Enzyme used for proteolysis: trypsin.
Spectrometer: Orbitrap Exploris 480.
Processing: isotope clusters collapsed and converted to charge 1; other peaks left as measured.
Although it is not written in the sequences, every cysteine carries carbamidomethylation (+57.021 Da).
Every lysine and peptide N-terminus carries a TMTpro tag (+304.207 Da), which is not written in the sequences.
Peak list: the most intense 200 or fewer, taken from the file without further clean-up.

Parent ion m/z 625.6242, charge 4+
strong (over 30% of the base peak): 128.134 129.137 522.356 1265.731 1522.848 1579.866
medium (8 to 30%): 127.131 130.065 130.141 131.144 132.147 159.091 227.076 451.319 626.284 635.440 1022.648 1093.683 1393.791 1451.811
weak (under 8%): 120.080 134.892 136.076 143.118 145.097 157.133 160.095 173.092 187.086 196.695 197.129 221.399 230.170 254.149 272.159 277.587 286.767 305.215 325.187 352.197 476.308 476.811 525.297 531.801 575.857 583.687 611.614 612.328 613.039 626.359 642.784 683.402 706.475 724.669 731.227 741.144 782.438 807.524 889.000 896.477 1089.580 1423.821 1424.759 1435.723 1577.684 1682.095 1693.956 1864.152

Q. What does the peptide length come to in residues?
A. 16 residues.

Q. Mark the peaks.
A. 127.131 = reporter ion; 128.134 = reporter ion; 129.137 = reporter ion; 130.141 = reporter ion; 131.144 = reporter ion; 132.147 = reporter ion; 145.097 = internal-TA-CO; 159.091 = imm. W; 160.095 = imm. W iso1; 173.092 = internal-TA; 254.149 = internal-GIT-H2O; 272.159 = internal-GIT; 305.215 = tag ion; 451.319 = y1; 476.308 = b3²⁺; 522.356 = y2; 575.857 = b6²⁺; 635.440 = y3; 706.475 = y4; 807.524 = y5; 1022.648 = b4; 1093.683 = b5; 1265.731 = b7; 1423.821 = a8; 1451.811 = b8; 1522.848 = b9; 1579.866 = b10

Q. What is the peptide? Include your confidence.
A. DKVAAGDWAGITALAK
Estimated confidence: 0.99

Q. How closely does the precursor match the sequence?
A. The m/z should be 625.6242 in theory, so the error is -0.1 ppm.